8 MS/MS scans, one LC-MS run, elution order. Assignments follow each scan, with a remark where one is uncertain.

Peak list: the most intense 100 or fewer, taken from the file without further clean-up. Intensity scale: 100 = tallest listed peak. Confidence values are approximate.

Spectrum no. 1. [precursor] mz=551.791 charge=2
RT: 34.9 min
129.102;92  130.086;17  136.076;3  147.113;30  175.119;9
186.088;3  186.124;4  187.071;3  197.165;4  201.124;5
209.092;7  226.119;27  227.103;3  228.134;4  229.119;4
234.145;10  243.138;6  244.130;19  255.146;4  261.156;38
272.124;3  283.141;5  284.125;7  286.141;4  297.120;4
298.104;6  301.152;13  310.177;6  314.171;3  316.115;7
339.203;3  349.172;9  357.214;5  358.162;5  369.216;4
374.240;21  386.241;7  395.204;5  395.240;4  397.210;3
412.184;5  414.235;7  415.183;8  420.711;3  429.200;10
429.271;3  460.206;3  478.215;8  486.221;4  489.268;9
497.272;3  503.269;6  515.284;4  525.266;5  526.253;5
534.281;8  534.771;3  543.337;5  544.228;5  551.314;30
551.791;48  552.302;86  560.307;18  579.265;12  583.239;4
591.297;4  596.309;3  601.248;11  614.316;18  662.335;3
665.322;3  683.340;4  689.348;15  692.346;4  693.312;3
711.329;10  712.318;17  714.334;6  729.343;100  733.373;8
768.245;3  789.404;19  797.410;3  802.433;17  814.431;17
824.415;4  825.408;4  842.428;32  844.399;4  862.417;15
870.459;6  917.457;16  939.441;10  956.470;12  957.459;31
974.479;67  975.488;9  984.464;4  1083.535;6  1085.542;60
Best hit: KGDLEADINK
How sure: 99%
Ion assignments: y1-H2O at 129.102, y1-NH3 at 130.086, y1 at 147.113, b2 at 186.124, internal-AD at 187.071, internal-DL-CO at 201.124, internal-IN at 228.134, internal-DL at 229.119, y2-NH3 at 244.130, y2 at 261.156, b3-H2O at 283.141, b3-NH3 at 284.125, internal-GDL at 286.141, internal-EAD-H2O at 298.104, b3 at 301.152, internal-LEA at 314.171, internal-EAD at 316.115, y3-NH3 at 357.214, internal-DLE at 358.162, y3 at 374.240, a4 at 386.241, b4-NH3 at 397.210, b4 at 414.235, internal-GDLE at 415.183, internal-DLEA at 429.200, y4 at 489.268, b5-H2O at 525.266, b5-NH3 at 526.253, precursor++ at 551.791, y5 at 560.307, b6-H2O at 596.309, b6 at 614.316, y6 at 689.348, b7-H2O at 711.329, b7-NH3 at 712.318, b7 at 729.343, y7 at 802.433, a8 at 814.431, b8-H2O at 824.415, b8-NH3 at 825.408, b8 at 842.428, y8 at 917.457, b9-NH3 at 939.441, b9 at 956.470, y9-NH3 at 957.459, y9 at 974.479, y9 isotope at 975.488
Probable co-eluting peptide: QGEPLTESDK, 2+, precursor 552.26. Ions: b2 at 186.088, y3 at 349.172, b4 at 412.184, y4 at 478.215, y5 at 579.265, y6 at 692.346, y7 at 789.404

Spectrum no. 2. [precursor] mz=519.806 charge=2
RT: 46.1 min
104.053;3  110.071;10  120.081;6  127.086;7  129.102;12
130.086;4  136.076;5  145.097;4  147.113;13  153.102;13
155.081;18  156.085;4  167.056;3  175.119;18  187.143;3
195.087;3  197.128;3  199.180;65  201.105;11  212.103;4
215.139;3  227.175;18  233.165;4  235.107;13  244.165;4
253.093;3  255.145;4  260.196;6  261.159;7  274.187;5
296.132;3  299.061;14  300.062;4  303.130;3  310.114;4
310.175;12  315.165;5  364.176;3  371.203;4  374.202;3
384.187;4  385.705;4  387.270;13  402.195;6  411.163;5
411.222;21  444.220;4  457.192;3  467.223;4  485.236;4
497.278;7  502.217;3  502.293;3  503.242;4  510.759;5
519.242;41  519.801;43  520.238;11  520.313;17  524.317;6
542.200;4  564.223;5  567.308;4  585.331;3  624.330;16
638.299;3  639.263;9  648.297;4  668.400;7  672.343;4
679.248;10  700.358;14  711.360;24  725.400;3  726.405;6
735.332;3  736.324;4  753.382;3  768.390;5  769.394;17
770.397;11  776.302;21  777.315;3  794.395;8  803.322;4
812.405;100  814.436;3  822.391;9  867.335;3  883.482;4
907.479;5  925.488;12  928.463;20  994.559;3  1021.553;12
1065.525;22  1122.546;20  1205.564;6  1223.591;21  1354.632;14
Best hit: RVDVPTVPR
How sure: 80%
Ion assignments: y1 at 175.119, y2-NH3 at 255.145, b3 at 371.203, y6 at 668.400

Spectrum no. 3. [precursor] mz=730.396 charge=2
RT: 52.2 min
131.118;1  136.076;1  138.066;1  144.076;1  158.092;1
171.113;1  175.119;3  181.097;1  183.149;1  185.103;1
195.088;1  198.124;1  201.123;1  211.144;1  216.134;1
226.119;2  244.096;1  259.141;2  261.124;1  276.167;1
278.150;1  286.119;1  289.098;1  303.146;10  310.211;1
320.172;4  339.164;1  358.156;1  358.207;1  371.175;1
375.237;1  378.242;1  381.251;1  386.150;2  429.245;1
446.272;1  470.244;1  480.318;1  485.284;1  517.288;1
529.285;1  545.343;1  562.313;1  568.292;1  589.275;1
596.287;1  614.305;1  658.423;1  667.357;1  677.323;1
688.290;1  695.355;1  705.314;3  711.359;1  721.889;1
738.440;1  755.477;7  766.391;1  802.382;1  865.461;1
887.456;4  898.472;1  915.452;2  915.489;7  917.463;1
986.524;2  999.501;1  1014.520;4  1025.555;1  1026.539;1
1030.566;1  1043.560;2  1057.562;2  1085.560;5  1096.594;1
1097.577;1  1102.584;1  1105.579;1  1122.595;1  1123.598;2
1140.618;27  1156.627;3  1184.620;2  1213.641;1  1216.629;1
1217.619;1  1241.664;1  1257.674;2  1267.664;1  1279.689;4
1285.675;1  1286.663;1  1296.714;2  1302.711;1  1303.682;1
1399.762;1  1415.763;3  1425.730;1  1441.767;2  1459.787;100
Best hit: YRPQC[Carbamidomethyl]PIVAVTR
How sure: 99%
Ion assignments: immonium Y at 136.076, y1-NH3 at 158.092, y1 at 175.119, y2-NH3 at 259.141, y2 at 276.167, b2-NH3 at 303.146, internal-PIV at 310.211, b2 at 320.172, y3-NH3 at 358.207, internal-C[Carbamidomethyl]PI at 371.175, y3 at 375.237, y7++ at 378.242, internal-PIVA at 381.251, internal-PQC[Carbamidomethyl] at 386.150, y4-NH3 at 429.245, y4 at 446.272, internal-C[Carbamidomethyl]PIV at 470.244, internal-PIVAV at 480.318, y5 at 545.343, internal-PQC[Carbamidomethyl]PI at 596.287, y6 at 658.423, a5 at 677.323, b5-NH3 at 688.290, internal-PQC[Carbamidomethyl]PIV at 695.355, b5 at 705.314, precursor-NH3++ at 721.889, y7 at 755.477, a7 at 887.456, y8-NH3 at 898.472, b7 at 915.452, a8 at 986.524, b8 at 1014.520, y9-H2O at 1025.555, y9-NH3 at 1026.539, y9 at 1043.560, a9 at 1057.562, b9 at 1085.560, y10-NH3 at 1123.598, y10 at 1140.618, a10 at 1156.627, b10 at 1184.620, a11 at 1257.674, b11-H2O at 1267.664, y11-NH3 at 1279.689, b11 at 1285.675, y11 at 1296.714, precursor at 1459.787

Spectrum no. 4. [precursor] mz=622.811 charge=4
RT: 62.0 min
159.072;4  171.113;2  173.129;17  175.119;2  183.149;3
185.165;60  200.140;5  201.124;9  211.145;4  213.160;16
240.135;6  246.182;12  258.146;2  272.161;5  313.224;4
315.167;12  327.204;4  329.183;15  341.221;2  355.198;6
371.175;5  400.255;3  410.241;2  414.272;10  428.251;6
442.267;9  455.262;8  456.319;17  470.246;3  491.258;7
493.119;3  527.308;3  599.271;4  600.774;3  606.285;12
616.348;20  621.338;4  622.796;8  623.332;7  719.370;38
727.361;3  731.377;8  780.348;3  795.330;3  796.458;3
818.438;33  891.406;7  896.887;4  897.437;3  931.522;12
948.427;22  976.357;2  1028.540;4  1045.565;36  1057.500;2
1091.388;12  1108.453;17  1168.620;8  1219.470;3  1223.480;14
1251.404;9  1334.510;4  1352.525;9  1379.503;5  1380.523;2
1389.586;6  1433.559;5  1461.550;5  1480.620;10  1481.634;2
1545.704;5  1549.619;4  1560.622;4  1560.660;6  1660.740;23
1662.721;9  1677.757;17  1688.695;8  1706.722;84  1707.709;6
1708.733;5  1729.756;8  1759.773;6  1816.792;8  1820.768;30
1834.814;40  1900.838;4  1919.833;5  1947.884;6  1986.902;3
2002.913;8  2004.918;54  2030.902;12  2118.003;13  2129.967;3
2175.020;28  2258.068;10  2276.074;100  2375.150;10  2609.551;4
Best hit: LVTGIGIKPEKEDC[Carbamidomethyl]GC[Carbamidomethyl]DC[Carbamidomethyl]PLVK
How sure: 99%
Ion assignments: internal-GI at 171.113, internal-VT-CO at 173.129, internal-PL-CO at 183.149, a2 at 185.165, internal-VT at 201.124, internal-PL at 211.145, b2 at 213.160, internal-EK-H2O at 240.135, y2 at 246.182, internal-EK at 258.146, internal-TGI at 272.161, internal-TGIG at 329.183, internal-GIGI at 341.221, internal-KPE at 355.198, internal-C[Carbamidomethyl]PL at 371.175, y4 at 456.319, internal-C[Carbamidomethyl]PLV at 470.246, internal-DC[Carbamidomethyl]GC[Carbamidomethyl] at 493.119, internal-PEKED at 599.271, y5 at 616.348, y6 at 731.377, y7 at 891.406, y8 at 948.427, y9 at 1108.453, y10 at 1223.480, y11-H2O at 1334.510, y11 at 1352.525, y12 at 1480.620, y12 isotope at 1481.634, y14-H2O at 1688.695, y14 at 1706.722, y15-H2O at 1816.792, y15 at 1834.814, y16 at 1947.884, y17-H2O at 1986.902, y17 at 2004.918, y18 at 2118.003, b19 at 2129.967, y19 at 2175.020, y20-H2O at 2258.068, y20 at 2276.074, y21 at 2375.150

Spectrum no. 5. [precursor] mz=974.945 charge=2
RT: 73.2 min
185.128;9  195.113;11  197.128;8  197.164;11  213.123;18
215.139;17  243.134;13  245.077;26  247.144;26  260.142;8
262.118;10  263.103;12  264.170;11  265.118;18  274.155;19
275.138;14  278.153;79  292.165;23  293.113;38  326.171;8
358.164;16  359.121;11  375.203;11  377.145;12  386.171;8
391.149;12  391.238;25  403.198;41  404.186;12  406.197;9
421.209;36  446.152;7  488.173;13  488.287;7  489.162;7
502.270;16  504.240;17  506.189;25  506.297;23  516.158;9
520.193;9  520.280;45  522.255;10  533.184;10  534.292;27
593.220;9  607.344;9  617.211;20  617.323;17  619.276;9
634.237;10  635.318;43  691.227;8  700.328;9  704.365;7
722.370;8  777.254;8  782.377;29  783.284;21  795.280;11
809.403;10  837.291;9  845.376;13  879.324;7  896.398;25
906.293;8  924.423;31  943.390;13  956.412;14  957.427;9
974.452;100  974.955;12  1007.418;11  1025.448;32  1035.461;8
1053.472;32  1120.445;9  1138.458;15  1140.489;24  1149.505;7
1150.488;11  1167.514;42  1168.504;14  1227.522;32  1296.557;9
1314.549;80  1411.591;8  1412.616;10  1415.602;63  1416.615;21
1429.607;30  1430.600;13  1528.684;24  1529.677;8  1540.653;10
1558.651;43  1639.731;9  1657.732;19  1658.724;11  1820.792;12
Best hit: KYELTSSDENFDEIMK
How sure: 99%
Ion assignments: internal-LT-H2O at 197.128, internal-LT at 215.139, internal-EL at 243.134, internal-DE at 245.077, y2-H2O at 260.142, internal-NF at 262.118, internal-FD at 263.103, a2 at 264.170, internal-YE-CO at 265.118, b2-H2O at 274.155, b2-NH3 at 275.138, y2 at 278.153, b2 at 292.165, internal-YE at 293.113, internal-DEI at 358.164, internal-DEN at 359.121, internal-NFD at 377.145, internal-TSSD at 391.149, y3 at 391.238, b3-H2O at 403.198, b3-NH3 at 404.186, internal-YEL at 406.197, b3 at 421.209, internal-SDEN at 446.152, y4-H2O at 502.270, internal-DENF at 506.189, a4 at 506.297, y4 at 520.280, b4 at 534.292, b5-H2O at 617.323, b6-H2O at 704.365, b6 at 722.370, y6 at 782.377, b7 at 809.403, b8 at 924.423, b9-H2O at 1035.461, b9 at 1053.472, y9 at 1140.489, b10-H2O at 1149.505, b10-NH3 at 1150.488, b10 at 1167.514, y10 at 1227.522, y11 at 1314.549, b12-H2O at 1411.591, y12 at 1415.602, y12 isotope at 1416.615, b12 at 1429.607, b12 isotope at 1430.600, y13 at 1528.684, y13 isotope at 1529.677, b13-H2O at 1540.653, b13 at 1558.651, y14-H2O at 1639.731, y14 at 1657.732, y14 isotope at 1658.724, y15 at 1820.792

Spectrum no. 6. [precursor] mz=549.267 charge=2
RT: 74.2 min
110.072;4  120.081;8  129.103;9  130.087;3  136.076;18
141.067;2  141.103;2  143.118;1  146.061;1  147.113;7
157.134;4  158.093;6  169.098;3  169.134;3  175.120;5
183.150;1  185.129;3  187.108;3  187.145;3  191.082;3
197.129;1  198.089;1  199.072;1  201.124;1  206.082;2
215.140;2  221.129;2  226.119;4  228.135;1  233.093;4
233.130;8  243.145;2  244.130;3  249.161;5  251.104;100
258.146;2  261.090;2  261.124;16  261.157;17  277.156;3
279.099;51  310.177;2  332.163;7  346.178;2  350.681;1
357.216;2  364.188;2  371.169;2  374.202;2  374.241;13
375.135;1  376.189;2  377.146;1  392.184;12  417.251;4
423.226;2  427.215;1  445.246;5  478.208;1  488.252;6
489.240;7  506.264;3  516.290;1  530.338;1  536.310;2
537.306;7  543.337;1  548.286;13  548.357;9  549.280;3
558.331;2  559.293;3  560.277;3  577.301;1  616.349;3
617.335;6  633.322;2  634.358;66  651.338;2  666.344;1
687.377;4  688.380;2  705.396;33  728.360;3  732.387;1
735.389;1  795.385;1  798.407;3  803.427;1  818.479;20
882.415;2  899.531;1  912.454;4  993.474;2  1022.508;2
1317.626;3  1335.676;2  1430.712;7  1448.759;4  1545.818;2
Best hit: NANFDLFEK
How sure: 90%
Ion assignments: immonium F at 120.081, y1-H2O at 129.103, y1-NH3 at 130.087, y1 at 147.113, a2 at 158.093, y2-H2O at 258.146, y3 at 423.226, y4 at 536.310, y5-H2O at 633.322, y5 at 651.338, y6 at 798.407, y7 at 912.454
Probable co-eluting peptide: DYLAPYLNK, 2+, precursor 548.79. Ions: y2 at 261.157, b2 at 279.099, y3 at 374.241, b3 at 392.184, y4 at 537.306, b5 at 560.277, y5 at 634.358, y6 at 705.396, y7 at 818.479

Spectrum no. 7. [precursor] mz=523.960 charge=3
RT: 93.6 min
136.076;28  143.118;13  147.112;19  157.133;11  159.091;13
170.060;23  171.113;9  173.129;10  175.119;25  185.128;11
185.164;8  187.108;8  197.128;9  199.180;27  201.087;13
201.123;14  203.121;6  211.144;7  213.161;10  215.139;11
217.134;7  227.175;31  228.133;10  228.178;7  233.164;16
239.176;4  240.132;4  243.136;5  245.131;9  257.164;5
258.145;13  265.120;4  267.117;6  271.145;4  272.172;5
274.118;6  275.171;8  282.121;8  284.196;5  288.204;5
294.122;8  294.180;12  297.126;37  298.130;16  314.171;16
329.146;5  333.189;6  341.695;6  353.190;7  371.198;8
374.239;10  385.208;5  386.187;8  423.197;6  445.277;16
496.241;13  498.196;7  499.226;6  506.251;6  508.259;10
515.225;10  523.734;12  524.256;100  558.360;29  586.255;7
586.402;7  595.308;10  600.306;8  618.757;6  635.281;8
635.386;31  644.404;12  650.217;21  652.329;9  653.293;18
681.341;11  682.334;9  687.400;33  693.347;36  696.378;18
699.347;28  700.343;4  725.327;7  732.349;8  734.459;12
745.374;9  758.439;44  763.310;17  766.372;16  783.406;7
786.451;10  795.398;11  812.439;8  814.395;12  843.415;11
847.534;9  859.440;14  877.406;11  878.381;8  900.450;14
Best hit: WAQEIALAELAVQK
How sure: 99%
Ion assignments: y1 at 147.112, immonium W at 159.091, y2-NH3 at 258.145, y2 at 275.171, internal-LAV at 284.196, internal-EIA at 314.171, internal-AQE at 329.146, y3 at 374.239, internal-ALAE at 385.208, y4 at 445.277, b4-NH3 at 498.196, b4 at 515.225, y5 at 558.360, b6-H2O at 681.341, y6 at 687.400, b6 at 699.347, y7 at 758.439, b7-NH3 at 795.398

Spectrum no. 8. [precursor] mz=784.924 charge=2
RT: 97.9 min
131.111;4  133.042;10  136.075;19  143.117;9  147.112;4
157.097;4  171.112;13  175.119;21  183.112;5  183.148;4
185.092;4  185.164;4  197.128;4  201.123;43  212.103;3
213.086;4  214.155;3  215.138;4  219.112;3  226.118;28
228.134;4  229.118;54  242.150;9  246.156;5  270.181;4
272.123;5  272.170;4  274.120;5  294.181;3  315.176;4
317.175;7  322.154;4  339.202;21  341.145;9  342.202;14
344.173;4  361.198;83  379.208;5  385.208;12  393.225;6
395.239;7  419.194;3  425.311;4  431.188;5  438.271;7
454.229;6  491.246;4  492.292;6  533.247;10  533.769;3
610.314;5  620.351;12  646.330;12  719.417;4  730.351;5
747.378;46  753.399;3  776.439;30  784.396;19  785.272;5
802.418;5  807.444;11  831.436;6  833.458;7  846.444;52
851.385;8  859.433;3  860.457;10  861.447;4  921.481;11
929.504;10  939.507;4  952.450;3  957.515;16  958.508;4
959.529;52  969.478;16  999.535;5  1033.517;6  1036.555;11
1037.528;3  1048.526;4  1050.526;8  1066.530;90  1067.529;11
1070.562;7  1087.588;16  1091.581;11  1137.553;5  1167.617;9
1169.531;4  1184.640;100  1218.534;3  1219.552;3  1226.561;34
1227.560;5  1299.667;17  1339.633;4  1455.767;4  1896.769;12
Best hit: IGVDPQLVTLGDWR
How sure: 99%
Ion assignments: a2 at 143.117, b2 at 171.112, y1 at 175.119, b3 at 270.181, internal-GVD at 272.123, internal-PQL at 339.202, internal-DPQ at 341.145, y2-NH3 at 344.173, y2 at 361.198, b4 at 385.208, internal-PQLV at 438.271, internal-DPQL at 454.229, y4 at 533.247, b6 at 610.314, y5 at 646.330, y6-NH3 at 730.351, y6 at 747.378, y7 at 846.444, y8 at 959.529, y9-NH3 at 1070.562, y9 at 1087.588, y10-NH3 at 1167.617, y10 at 1184.640, y11 at 1299.667, y13 at 1455.767

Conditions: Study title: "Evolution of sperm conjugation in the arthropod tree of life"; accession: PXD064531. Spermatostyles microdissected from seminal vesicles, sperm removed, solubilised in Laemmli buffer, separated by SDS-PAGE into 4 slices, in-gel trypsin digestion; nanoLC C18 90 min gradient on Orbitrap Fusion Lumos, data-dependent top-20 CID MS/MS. The sample: organism: Cuerna striata; material: spermatostyles (pooled from several males); extract: SDS-PAGE gel slice, in-gel tryptic digest; fraction: gel slice 3. Proteins were digested with trypsin. The mass spectrometer was Orbitrap Fusion Lumos.